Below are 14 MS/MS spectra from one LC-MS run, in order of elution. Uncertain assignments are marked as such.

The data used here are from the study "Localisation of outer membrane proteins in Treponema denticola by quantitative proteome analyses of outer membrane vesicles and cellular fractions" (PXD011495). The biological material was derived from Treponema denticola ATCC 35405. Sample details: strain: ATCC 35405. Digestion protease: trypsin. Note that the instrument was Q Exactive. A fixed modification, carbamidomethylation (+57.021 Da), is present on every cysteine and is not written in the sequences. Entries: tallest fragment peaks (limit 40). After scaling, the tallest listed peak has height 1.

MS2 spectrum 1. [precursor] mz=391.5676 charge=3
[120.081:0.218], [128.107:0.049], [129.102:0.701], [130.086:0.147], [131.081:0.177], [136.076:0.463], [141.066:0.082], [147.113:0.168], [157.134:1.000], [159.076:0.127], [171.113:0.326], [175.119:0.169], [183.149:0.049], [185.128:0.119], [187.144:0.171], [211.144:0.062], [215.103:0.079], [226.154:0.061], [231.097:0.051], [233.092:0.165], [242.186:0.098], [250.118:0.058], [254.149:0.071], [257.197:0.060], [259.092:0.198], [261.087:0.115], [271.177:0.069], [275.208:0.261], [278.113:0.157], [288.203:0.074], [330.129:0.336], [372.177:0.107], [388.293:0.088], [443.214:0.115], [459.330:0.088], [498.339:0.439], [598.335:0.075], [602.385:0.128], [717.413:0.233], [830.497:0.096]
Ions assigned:
y1	147.113
y2	275.208
y3	388.293
y4	459.330
y5	602.385
y6	717.413
y7	830.497
b2	185.128
y1-H2O	129.102
y1-NH3	130.086
y2-H2O	257.197
a2	157.134
DE(me)A internal	330.129
LDE(me) internal	372.177
LDE(me)A internal	443.214
Best hit: AIGTLDE(me)AIKK
Match confidence: 90%
Competing matches: none
Elemental formula: C52H93N13O17
Mass error: -0.2 ppm
Protein's organism: Treponema denticola

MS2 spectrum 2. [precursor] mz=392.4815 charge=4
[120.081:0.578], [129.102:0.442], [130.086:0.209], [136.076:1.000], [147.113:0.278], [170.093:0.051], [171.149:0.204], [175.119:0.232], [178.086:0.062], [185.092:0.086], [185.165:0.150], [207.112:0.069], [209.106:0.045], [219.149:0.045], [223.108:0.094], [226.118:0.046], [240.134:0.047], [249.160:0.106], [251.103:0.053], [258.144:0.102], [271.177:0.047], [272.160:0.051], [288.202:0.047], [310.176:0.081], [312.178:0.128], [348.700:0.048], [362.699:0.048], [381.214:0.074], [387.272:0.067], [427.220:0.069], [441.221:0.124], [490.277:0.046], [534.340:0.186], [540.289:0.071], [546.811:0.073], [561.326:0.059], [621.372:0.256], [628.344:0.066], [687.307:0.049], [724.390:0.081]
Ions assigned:
y1	147.113
y9++	546.811
y10++	628.344
y1-H2O	129.102
y1-NH3	130.086
y2-H2O	272.160
y4-NH3++	258.144
a2	171.149
YGIR internal	490.277
Y immonium	136.076
Best hit: VVLYGIRPHELE(me)K
Match confidence: 20%
Competing matches: VVLYGIRPHE(me)LEK (prob. 20%)
Positional isomers that this scan does not fully resolve.

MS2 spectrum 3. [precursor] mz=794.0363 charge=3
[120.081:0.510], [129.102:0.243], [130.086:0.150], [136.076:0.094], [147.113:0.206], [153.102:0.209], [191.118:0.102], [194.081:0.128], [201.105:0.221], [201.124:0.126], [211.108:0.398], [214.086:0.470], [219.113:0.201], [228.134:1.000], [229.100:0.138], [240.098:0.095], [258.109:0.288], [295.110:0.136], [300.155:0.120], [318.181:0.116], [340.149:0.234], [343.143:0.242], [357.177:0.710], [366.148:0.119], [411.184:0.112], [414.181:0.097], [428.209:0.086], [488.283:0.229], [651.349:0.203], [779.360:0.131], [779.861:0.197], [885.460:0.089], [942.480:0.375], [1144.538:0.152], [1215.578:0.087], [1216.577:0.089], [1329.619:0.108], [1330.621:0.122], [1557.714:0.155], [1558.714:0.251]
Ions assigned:
y1	147.113
y5	488.283
y6	651.349
y8	885.460
y9	942.480
y11	1144.538
y12	1215.578
y13	1329.619
y15	1557.714
y15++	779.360
b2	228.134
b3	357.177
y1-H2O	129.102
y1-NH3	130.086
b2-NH3	211.108
b3-NH3	340.149
AF-CO internal	191.118
PM-CO internal	201.105
AF internal	219.113
PM internal	229.100
QE-H2O internal	240.098
QE internal	258.109
FM(ox) internal	295.110
EVA internal	300.155
VAF internal	318.181
PMN internal	343.143
AFM(ox) internal	366.148
PMNA internal	414.181
F immonium	120.081
Y immonium	136.076
y15++ M+1	779.861
y12 M+1	1216.577
y13 M+1	1330.621
y15 M+1	1558.714
Best hit: VQEVAFM(ox)PMNASDGPHYGANVK isolated at M+2
Match confidence: 99%
Competing matches: none
Elemental formula: C103H156N28O33S2
Protein's organism: Treponema denticola

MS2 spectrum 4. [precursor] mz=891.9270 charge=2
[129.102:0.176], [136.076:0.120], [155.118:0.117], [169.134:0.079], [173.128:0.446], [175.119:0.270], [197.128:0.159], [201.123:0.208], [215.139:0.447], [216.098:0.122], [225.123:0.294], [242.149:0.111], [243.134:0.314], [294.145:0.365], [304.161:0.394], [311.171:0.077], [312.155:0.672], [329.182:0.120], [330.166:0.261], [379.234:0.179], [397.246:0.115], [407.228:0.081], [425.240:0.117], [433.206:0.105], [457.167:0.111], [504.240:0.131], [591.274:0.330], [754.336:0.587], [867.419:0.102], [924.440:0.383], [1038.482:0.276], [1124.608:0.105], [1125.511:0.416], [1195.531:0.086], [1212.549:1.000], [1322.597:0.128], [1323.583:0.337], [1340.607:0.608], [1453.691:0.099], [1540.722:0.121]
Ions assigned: no ion series assigned
Best hit: not identified

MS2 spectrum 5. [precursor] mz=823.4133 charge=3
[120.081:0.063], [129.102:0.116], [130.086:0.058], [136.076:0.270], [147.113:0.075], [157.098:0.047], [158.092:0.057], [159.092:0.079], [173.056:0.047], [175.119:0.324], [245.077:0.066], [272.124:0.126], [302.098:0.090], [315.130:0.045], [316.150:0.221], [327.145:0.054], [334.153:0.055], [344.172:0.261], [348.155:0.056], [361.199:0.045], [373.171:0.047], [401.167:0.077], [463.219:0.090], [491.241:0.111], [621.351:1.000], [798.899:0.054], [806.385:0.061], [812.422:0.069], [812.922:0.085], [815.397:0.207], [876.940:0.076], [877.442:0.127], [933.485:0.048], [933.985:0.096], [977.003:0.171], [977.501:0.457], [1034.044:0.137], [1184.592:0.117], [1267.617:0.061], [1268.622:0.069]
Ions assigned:
y1	175.119
y11	1268.622
y14++	812.922
y15++	877.442
y16++	933.985
y17++	977.501
y18++	1034.044
y21++	1184.592
b2	157.098
b3	272.124
b4	401.167
y1-NH3	158.092
a2	129.102
GDE internal	302.098
F immonium	120.081
Best hit: VGDEISIESLRPEQ(deam)HFTQGPAR isolated at M+1
Match confidence: 40%
Competing matches: VGDEISIESLRPEQHFTQ(deam)GPAR isolated at M+1 (prob. 35%); VGDEISIESLRPEQHFTQGPAR isolated at M+2 (prob. 15%)
A deamidated peptide is hard to tell from a heavier isotope of the unmodified one.
Protein's organism: Treponema denticola

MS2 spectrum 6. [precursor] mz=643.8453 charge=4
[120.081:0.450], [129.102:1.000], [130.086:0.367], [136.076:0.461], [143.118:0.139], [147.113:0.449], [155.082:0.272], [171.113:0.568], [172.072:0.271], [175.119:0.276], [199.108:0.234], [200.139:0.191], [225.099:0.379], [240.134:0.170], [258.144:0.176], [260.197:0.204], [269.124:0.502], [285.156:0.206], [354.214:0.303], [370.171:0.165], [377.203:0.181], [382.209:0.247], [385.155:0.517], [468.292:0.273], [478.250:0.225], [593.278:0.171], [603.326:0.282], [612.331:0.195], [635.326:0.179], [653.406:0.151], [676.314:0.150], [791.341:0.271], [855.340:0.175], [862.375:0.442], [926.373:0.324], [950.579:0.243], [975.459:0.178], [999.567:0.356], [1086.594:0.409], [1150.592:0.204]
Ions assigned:
y1	147.113
y3	377.203
y4	478.250
y5	593.278
y7	855.340
y8	926.373
b2	199.108
b4	370.171
y1-H2O	129.102
y1-NH3	130.086
y2-H2O	258.144
y6-CH4SO	676.314
y7-CH4SO	791.341
y8-CH4SO	862.375
y9-CH4SO	975.459
a2	171.113
PGN internal	269.124
GNI internal	285.156
PGNI internal	382.209
Best hit: TPGNIVAIRPLKDGVIADM(ox)DTTEK isolated at M+2
Match confidence: 90%
Competing matches: none
Elemental formula: C110H188N30O38S
Protein's organism: Treponema denticola

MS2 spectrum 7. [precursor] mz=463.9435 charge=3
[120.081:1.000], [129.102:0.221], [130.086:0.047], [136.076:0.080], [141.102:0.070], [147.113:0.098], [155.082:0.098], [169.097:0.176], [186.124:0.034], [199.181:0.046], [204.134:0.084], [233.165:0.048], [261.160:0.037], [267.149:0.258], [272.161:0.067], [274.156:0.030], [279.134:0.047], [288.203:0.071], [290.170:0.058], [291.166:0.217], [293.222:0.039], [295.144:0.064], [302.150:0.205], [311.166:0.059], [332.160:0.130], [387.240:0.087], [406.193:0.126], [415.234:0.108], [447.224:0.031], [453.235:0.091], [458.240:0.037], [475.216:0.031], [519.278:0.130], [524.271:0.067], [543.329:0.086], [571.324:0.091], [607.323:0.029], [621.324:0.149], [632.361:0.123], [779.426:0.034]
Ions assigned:
y1	147.113
y2	290.170
y3	453.235
y4	524.271
y5	621.324
y5++	311.166
b5	543.329
y1-H2O	129.102
y1-NH3	130.086
y2-H2O	272.161
PA-CO internal	141.102
PG internal	155.082
PA internal	169.097
FL-CO internal	233.165
FL internal	261.160
PGF internal	302.150
PAY internal	332.160
PGFL internal	415.234
PAYE(me) internal	475.216
F immonium	120.081
Y immonium	136.076
Best hit: IKPGFLIPAYE(me)K
Match confidence: 90%
Competing matches: none
Elemental formula: C69H108N14O16
Mass error: +1.4 ppm
Protein's organism: Treponema denticola

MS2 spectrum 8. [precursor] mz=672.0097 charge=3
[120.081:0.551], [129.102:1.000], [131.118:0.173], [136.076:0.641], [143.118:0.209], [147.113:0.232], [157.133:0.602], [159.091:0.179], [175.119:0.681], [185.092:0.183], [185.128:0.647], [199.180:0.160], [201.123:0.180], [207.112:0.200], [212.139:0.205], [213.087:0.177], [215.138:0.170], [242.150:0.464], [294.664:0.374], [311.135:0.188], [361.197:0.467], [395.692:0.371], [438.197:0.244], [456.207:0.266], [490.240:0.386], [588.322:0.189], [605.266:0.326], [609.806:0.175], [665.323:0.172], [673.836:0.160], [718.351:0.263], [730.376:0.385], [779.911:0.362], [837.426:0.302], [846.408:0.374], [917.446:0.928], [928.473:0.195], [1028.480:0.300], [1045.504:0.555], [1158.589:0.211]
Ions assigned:
y1	175.119
y5	588.322
y5++	294.664
y7++	395.692
y11++	609.806
y12++	673.836
y13++	730.376
y14++	779.911
y15++	837.426
b2	213.087
b4	456.207
y12-NH3++	665.323
b4-H2O	438.197
a2	185.092
Best hit: (+26)-EGKDVLQSLLDSDEGARR
Match confidence: 80%
Competing matches: none

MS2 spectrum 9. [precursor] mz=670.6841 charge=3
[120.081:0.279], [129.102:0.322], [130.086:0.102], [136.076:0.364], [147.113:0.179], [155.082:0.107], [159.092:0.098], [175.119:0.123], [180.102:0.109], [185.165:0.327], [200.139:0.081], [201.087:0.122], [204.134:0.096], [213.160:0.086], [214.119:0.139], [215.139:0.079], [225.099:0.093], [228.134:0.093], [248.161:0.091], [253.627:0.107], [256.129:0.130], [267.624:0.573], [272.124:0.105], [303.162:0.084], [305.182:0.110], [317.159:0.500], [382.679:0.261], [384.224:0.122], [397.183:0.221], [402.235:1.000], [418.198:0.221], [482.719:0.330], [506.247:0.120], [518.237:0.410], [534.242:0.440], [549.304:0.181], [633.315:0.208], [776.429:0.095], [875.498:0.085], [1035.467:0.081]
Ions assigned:
y1	147.113
y2	248.161
y3	305.182
y4	402.235
y5	549.304
y7	776.429
y8	875.498
b2	225.099
b4	397.183
b5	534.242
b5++	267.624
b6	633.315
b6++	317.159
b7++	382.679
b8++	418.198
b9++	482.719
b10	1035.467
b10++	518.237
y1-H2O	129.102
y1-NH3	130.086
y4-H2O	384.224
a5	506.247
PG internal	155.082
NL-CO internal	200.139
AE internal	201.087
VN internal	214.119
NL internal	228.134
PGT internal	256.129
AEA internal	272.124
F immonium	120.081
Best hit: HSTAHVMAEAVVNLFPGTK isolated at M+1
Match confidence: 99%
Competing matches: none
Elemental formula: C89H141N25O26S
Protein's organism: Treponema denticola

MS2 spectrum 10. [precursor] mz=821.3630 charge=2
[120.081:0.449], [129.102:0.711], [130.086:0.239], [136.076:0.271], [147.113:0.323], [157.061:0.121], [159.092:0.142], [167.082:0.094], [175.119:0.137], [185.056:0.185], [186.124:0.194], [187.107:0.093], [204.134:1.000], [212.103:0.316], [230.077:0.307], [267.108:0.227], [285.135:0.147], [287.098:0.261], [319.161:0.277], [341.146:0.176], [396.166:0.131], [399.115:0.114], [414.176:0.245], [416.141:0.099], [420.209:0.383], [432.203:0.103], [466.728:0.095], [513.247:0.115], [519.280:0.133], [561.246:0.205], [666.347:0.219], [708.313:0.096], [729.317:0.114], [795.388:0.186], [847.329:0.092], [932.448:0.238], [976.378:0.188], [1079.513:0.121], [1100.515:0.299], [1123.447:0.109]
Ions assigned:
y1	147.113
y2	204.134
y3	319.161
y4	420.209
y5	519.280
y6	666.347
y7	795.388
y8	932.448
y8++	466.728
y9	1079.513
b2	230.077
b3	287.098
b4	416.141
b7	847.329
b8	976.378
b9	1123.447
y1-H2O	129.102
y1-NH3	130.086
y2-H2O	186.124
y2-NH3	187.107
b4-NH3	399.115
HE internal	267.108
FH internal	285.135
FHE-H2O internal	396.166
FHE internal	414.176
FFH internal	432.203
HEFV internal	513.247
EFFH internal	561.246
F immonium	120.081
Best hit: NN(deam)GEFFHEFVTDGK
Match confidence: 80%
Competing matches: N(deam)NGEFFHEFVTDGK (prob. 20%)
Positional isomers that this scan does not fully resolve.
Protein's organism: Treponema denticola

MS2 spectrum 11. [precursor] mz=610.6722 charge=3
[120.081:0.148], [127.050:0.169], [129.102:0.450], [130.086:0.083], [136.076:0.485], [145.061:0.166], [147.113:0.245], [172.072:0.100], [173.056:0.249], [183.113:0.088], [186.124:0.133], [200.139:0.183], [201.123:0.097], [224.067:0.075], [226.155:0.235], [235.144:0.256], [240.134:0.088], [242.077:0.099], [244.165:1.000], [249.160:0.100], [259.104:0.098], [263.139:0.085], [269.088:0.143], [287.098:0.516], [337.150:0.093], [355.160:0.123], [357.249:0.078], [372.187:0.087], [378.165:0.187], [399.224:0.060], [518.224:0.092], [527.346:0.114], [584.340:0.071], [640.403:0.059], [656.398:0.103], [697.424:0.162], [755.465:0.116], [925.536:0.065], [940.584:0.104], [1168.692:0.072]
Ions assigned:
y1	147.113
y2	244.165
y3	357.249
y6	656.398
y7	755.465
y9	940.584
y11	1168.692
b2	173.056
b3	287.098
y1-H2O	129.102
y1-NH3	130.086
y2-H2O	226.155
b3-H2O	269.088
a2	145.061
a3	259.104
GN internal	172.072
GK internal	186.124
YV-CO internal	235.144
YV internal	263.139
YVD internal	378.165
VEGL internal	399.224
Y immonium	136.076
Best hit: N(deam)GNIYVDLGKVEGLLPK
Match confidence: 85%
Competing matches: NGN(deam)IYVDLGKVEGLLPK (prob. 10%)
Positional isomers that this scan does not fully resolve.
Elemental formula: C83H136N20O26
Mass error: +0.7 ppm
Protein's organism: Treponema denticola

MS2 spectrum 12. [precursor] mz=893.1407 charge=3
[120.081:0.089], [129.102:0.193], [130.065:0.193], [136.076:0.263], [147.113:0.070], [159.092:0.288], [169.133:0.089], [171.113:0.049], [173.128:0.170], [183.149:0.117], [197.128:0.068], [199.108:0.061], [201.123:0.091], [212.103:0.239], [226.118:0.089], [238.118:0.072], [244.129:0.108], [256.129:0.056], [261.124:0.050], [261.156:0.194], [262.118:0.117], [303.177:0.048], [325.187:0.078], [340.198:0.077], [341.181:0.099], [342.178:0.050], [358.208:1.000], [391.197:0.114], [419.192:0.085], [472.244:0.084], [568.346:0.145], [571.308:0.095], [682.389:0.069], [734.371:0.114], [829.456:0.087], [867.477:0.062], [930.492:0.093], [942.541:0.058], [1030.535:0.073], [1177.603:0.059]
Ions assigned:
y1	147.113
y2	261.156
y3	358.208
y5	568.346
y6	682.389
y7	829.456
y8	942.541
b2	244.129
b4	472.244
b5	571.308
b6	734.371
b8	930.492
y1-H2O	129.102
y3-H2O	340.198
y3-NH3	341.181
b2-H2O	226.118
PV-CO internal	169.133
PT-CO internal	171.113
SL-CO internal	173.128
PV internal	197.128
PT internal	199.108
SL internal	201.123
NP internal	212.103
PTG-H2O internal	238.118
PTG internal	256.129
YP internal	261.124
FN internal	262.118
NPI internal	325.187
PTGY internal	419.192
F immonium	120.081
Y immonium	136.076
W immonium	159.092
Best hit: DKIDVYPVPTGYWSLLFNPIPNK isolated at M+1
Match confidence: 99%
Competing matches: none
Elemental formula: C129H190N28O34
Protein's organism: Treponema denticola

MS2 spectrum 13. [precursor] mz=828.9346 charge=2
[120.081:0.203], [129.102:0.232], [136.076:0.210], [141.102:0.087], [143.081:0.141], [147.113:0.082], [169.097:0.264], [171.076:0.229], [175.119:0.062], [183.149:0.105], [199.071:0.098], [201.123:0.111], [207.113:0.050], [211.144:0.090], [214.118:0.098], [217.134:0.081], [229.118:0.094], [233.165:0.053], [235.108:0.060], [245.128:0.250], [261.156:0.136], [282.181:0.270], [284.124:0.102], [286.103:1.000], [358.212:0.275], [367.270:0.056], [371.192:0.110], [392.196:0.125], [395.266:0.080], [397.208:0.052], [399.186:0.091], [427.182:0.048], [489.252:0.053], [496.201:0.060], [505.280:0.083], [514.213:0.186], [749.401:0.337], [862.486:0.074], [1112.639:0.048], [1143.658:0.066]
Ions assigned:
y1	147.113
y2	261.156
y3	392.196
y4	505.280
y6	749.401
y7	862.486
y10	1143.658
b2	171.076
b3	286.103
b4	399.186
b5	514.213
y1-H2O	129.102
b5-H2O	496.201
a2	143.081
a4	371.192
PA-CO internal	141.102
PA internal	169.097
LP-CO internal	183.149
DL-CO internal	201.123
LP internal	211.144
PF-CO internal	217.134
DL internal	229.118
PF internal	245.128
PAI internal	282.181
DPA internal	284.124
LPF internal	358.212
PAIL internal	395.266
LDPA internal	397.208
PFIM internal	489.252
F immonium	120.081
Best hit: (+26)-SGDLDPAILPFIMNK
Match confidence: 85%
Competing matches: none
Mass error: -2.8 ppm
Protein's organism: Treponema denticola

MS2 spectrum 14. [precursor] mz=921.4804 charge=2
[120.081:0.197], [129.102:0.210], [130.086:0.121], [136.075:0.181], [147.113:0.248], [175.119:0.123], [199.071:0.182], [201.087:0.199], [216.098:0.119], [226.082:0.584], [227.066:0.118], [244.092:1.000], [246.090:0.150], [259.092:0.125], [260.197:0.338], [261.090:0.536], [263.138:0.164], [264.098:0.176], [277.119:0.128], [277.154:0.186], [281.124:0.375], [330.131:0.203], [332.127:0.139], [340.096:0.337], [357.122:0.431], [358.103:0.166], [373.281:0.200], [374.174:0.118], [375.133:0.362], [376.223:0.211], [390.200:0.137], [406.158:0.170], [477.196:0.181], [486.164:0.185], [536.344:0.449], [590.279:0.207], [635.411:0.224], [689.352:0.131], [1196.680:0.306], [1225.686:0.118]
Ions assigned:
y1	147.113
y2	260.197
y3	373.281
y4	536.344
y5	635.411
b2	244.092
b3	375.133
y1-H2O	129.102
y1-NH3	130.086
b2-H2O	226.082
b2-NH3	227.066
b3-H2O	357.122
b3-NH3	358.103
b4-H2O	486.164
a2	216.098
AE internal	201.087
NM internal	246.090
EE internal	259.092
ME internal	261.090
VY internal	263.138
EF internal	277.119
YL internal	277.154
AEE internal	330.131
MEL internal	374.174
IVY internal	376.223
EFI internal	390.200
EEF internal	406.158
AEEF internal	477.196
F immonium	120.081
Y immonium	136.075
Best hit: ENMELAEEFIVYLLK isolated at M+1
Match confidence: 90%
Competing matches: none
Elemental formula: C85H133N17O26S
Protein's organism: Treponema denticola